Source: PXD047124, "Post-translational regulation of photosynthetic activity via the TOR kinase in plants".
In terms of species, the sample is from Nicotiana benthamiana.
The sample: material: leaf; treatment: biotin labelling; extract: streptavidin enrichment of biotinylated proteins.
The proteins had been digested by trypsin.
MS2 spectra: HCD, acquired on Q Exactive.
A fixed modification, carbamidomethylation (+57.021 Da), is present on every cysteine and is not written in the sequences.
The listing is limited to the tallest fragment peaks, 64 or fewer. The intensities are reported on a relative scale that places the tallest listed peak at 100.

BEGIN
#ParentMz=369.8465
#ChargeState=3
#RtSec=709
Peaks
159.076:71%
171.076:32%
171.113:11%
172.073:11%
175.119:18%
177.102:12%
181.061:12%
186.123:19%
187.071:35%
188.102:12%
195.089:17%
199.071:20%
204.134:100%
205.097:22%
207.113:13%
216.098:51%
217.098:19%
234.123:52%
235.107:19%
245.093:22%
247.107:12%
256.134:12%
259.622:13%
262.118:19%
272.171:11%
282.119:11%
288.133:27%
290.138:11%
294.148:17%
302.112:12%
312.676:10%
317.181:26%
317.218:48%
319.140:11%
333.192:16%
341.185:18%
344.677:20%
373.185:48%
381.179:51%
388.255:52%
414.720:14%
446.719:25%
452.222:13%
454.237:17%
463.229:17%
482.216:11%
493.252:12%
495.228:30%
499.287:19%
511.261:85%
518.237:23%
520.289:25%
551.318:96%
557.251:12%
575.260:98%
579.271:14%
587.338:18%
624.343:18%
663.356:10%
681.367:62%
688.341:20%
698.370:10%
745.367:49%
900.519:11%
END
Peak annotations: 188.102: a2, 199.071: b2-NH3, 216.098: b2, 256.134: y5-CH4SO(2+), 259.622: y4(2+), 282.119: int GHS, 288.133: y5(2+), 294.148: y2, 312.676: y6-CH4SO(2+), 317.181: y3-CH4SO, 319.140: int NFG, 341.185: y7-CH4SO(2+), 344.677: y6(2+), 373.185: y7(2+), 381.179: y3, 414.720: y8-CH4SO(2+), 446.719: y8(2+), 454.237: y4-CH4SO, 495.228: y9-NH3(2+), 511.261: y5-CH4SO, 518.237: y4, 557.251: y5-H2O, 575.260: y5, 624.343: y6-CH4SO, 681.367: y7-CH4SO, 688.341: y6, 745.367: y7
Sequences that fit:
- TNFGIGHSM[+15.9949]K [very strong, 99%]
Mass error: -0.2 ppm
Explained intensity: 46%
Backbone bonds with an ion: 7 of 9
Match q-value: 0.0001
Protein match: Photosystem I P700 chlorophyll a apoprotein A2 (psaB, Q3C1H9)
Protein positions: 293-302
Measured neutral mass: 1106.518 Da
Residues whose order the peaks leave open: T1-N2, M9-K10